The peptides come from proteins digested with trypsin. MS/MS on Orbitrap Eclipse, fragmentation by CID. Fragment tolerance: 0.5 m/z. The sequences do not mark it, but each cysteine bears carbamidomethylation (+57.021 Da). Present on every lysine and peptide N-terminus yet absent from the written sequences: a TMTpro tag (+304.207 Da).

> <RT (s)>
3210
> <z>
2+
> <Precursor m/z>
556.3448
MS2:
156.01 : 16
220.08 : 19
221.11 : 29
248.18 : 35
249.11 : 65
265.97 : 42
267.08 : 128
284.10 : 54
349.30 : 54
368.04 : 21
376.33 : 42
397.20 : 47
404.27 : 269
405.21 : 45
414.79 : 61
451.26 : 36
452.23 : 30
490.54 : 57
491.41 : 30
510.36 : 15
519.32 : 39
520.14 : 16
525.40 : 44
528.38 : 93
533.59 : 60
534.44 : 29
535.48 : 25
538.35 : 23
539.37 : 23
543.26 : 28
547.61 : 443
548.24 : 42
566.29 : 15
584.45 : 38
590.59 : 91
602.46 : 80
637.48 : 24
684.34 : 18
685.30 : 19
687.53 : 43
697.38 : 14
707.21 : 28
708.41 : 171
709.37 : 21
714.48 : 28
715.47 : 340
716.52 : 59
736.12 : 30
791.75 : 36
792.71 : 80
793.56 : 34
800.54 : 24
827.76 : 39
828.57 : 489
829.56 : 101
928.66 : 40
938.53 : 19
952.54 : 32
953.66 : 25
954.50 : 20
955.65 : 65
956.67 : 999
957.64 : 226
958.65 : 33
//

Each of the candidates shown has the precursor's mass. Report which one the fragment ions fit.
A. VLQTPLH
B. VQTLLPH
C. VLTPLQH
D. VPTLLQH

VPTLLQH, listed as D.

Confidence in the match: 0.99
Matched peaks:
- 156.01: y(1)
- 267.08: y(2)-NH3
- 284.10: y(2)
- 376.33: a(1)
- 397.20: y(3)
- 404.27: b(1)
- 405.21: b(1) isotope
- 547.61: precursor-H2O(2+)
- 584.45: b(3)-H2O
- 602.46: b(3)
- 708.41: y(6)
- 709.37: y(6) isotope
- 715.47: b(4)
- 716.52: b(4) isotope
- 800.54: a(5)
- 828.57: b(5)
- 829.56: b(5) isotope
- 928.66: a(6)
- 956.67: b(6)
- 957.64: b(6) isotope